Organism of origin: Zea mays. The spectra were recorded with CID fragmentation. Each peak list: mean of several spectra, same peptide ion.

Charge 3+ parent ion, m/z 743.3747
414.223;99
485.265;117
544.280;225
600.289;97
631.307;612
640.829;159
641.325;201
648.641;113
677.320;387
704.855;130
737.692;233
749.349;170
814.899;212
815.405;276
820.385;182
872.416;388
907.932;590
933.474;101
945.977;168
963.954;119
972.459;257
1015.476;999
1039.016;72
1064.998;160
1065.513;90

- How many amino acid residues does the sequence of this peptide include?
  The peptide is 20 residues long.

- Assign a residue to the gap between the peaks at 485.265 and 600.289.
  The residue mass of aspartate (D) is 115.027, which matches the gap of 115.024.

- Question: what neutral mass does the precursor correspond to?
  Result 2227.102 Da; calc: (m/z − 1.00728) × 3.

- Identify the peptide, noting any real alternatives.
  VVSQADGYQPHLIAPEQGYR
Confidence: 0.99

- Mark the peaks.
  y6 749.349, y8 933.474, y11(2+) 640.829, y14(2+) 814.899, y15(2+) 872.416, y16(2+) 907.932, y18(2+) 1015.476, y18(3+) 677.320, y19(2+) 1064.998, b4 414.223, b5 485.265, b6 600.289, b8 820.385, b13(2+) 704.855, precursor-NH3(3+) 737.692, y11(2+)+i 641.325, y14(2+)+i 815.405, y19(2+)+i 1065.513